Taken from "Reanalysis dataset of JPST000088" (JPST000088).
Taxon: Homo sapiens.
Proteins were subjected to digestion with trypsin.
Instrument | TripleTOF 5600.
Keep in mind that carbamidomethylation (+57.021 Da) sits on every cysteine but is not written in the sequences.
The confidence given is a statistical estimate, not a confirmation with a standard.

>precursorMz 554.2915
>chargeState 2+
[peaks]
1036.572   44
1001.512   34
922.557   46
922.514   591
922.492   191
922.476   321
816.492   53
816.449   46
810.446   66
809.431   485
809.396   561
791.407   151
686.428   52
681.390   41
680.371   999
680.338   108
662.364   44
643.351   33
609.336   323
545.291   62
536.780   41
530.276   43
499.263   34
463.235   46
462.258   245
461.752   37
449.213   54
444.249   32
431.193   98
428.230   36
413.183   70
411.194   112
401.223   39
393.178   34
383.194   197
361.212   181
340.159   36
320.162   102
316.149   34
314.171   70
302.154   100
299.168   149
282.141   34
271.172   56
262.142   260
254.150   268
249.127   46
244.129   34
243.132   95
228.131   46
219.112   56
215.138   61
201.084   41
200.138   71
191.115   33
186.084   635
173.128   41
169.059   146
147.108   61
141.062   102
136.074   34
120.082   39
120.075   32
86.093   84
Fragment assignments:
* 120.082 = F immonium
* 169.059 = b2-NH3
* 186.084 = b2
* 244.129 = y2-H2O
* 249.127 = int(FT)
* 262.142 = y2
* 271.172 = a3
* 282.141 = b3-NH3
* 299.168 = b3
* 302.154 = int(AFT-H2O)
* 314.171 = int(LEA)
* 320.162 = int(AFT)
* 361.212 = y3
* 411.194 = b4-NH3
* 444.249 = y4-H2O
* 461.752 = y8++
* 462.258 = y4
* 499.263 = b5
* 545.291 = p-H2O++
* 609.336 = y5
* 662.364 = y6-H2O
* 680.371 = y6
* 791.407 = y7-H2O
* 809.396 = y7
* 922.492 = y8
ID: ANLEAFTVDK (very high)
PTMs: none
Calculated monoisotopic mass: 1106.5608 Da
Share of listed intensity explained: 56%
Bond coverage: 7 of 9
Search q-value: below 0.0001
Source protein: Kinesin-1 heavy chain (KIF5B, P33176)
Residues: 385-394
Protein's organism: Homo sapiens
Observed mass: 1106.568 Da